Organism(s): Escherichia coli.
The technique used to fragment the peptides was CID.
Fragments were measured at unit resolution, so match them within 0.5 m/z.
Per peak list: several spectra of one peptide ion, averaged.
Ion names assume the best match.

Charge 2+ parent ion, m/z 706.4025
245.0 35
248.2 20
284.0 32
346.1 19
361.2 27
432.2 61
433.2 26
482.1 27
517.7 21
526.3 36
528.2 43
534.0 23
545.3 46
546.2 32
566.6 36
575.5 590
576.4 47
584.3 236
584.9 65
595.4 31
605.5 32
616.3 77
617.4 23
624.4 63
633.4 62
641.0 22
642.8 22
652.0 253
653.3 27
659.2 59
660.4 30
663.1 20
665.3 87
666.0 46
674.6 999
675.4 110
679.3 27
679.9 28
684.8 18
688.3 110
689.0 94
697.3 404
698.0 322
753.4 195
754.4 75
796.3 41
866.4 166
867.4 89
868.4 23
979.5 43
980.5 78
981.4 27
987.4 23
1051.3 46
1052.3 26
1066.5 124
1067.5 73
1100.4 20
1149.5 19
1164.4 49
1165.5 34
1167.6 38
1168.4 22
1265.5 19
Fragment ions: y(2) = 248.2, y(3) = 361.2, y(4) = 432.2, y(5) = 545.3, y(6) = 616.3, y(7) = 753.4, y(8) = 866.4, y(9) = 979.5, y(10) = 1066.5, y(11) = 1167.6, y(11) 2+ = 584.3, b(2) = 245.0, b(3) = 346.1, b(6) = 659.2, b(7) = 796.3, b(9) = 980.5, b(12) = 1265.5, y(11)-H2O 2+ = 575.5, prec-H2O 2+ = 697.3, y(6) 13C = 617.4, y(7) 13C = 754.4, b(9) 13C = 981.4, y(10) 13C = 1067.5, y(11) 13C = 1168.4
Sequence: M(ox)PTSLIHALALTK
How sure: 0.99
Other candidates: none in contention
Formula: C63H110N16O18S
Calculated mass: 1410.7905 Da
Explained intensity: 44%
Bonds covered: 11 of 12
Protein match: Fumarate hydratase class II (fumC, P05042)
Location: 40-52